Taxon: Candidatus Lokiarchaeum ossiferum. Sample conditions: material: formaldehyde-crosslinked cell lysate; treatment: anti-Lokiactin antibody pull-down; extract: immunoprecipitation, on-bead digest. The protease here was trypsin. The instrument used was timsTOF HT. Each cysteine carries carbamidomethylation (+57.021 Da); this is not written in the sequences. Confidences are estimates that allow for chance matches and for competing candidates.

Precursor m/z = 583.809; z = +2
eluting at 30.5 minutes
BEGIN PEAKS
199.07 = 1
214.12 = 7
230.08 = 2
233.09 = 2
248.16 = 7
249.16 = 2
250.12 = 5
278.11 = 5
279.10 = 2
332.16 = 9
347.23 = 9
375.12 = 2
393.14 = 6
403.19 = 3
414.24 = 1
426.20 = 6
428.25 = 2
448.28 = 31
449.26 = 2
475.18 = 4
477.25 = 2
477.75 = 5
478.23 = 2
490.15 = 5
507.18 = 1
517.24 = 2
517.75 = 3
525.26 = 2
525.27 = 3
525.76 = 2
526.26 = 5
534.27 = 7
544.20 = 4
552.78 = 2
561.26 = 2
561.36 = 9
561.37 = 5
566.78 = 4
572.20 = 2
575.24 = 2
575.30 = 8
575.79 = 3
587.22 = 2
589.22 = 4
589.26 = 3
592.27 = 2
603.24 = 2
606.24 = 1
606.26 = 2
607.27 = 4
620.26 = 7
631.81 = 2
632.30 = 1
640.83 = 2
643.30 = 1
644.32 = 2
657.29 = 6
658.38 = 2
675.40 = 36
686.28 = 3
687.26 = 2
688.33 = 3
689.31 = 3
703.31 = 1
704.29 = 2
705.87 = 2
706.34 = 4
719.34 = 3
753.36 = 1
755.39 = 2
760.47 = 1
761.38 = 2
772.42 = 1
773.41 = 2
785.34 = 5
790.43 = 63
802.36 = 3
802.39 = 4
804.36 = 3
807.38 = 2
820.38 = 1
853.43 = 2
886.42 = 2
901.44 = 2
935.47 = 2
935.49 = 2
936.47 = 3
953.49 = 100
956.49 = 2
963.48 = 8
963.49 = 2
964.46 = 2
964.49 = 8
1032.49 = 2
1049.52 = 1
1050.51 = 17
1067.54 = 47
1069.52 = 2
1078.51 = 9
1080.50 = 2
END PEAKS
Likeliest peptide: VNYDNITVTK
P(correct): 0.99
Chemical formula: C51H83N13O18
Explained intensity: 66%
Bond coverage: 8 of 9
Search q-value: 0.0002
Species: Candidatus Lokiarchaeum
Measured neutral mass: 1165.603 Da
Stretches of unproven order: T9-K10
Peaks accounted for:
b2 214.12
int(DN) 230.08
y2 248.16
int(YD) 279.10
y3 347.23
int(NYD) 393.14
int(NITV) 428.25
y4 448.28
b4-17 475.18
y8^2 477.25
int(NYDN) 507.18
y9-18^2 525.27
y9-17^2 525.76
y9^2 534.27
y5 561.36
p-17^2 575.30
b5-17 589.22
b5 606.26
y6-17 658.38
y6 675.40
b6 719.34
y7-18 772.42
y7-17 773.41
y7 790.43
b7-18 802.36
b7 820.38
b8-18 901.44
y8-18 935.49
y8-17 936.47
y8 953.49
y9-18 1049.52
y9-17 1050.51
y9 1067.54